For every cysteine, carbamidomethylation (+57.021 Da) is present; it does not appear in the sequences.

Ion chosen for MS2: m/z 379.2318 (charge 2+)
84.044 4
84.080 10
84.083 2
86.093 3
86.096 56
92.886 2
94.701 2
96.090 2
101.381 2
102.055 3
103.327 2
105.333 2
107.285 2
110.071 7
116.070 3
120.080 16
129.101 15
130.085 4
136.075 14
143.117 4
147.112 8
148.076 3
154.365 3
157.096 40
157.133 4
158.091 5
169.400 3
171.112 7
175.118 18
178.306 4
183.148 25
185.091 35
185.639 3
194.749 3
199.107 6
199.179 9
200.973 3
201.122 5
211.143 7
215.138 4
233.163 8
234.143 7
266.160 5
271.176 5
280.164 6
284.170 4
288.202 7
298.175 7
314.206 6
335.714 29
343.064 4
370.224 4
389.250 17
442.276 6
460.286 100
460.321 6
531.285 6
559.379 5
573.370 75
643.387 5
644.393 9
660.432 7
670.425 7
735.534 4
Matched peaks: 175.118 is y1 +R; 288.202 is y2 +I; 389.250 is y3 +T; 460.286 is y4 +A; 573.370 is y5 +I; 670.425 is y6 +P; 335.714 is y6(2+); 185.091 is b2 +SP; 298.175 is b3 +I; 158.091 is y1-NH3; 271.176 is y2-NH3; 442.276 is y4-H2O; 280.164 is b3-H2O; 157.096 is a2; 370.224 is precursor-H2O(2+); 183.148 is internal PI-CO; 211.143 is internal PI; 215.138 is internal TI; 86.096 is imm. L/I
ID: SPIATIR [near certain, 99%]
Modified residues: none | Calculated mass: 756.4494 Da | Bond coverage: 6 of 6 | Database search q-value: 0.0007 | Observed mass: 756.449 Da | Order not shown by the fragments: none

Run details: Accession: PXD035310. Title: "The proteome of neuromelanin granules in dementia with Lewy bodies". Taxon: Homo sapiens. Digestion enzyme: trypsin. The instrument in this experiment was Orbitrap Fusion Lumos; ions were fragmented by HCD.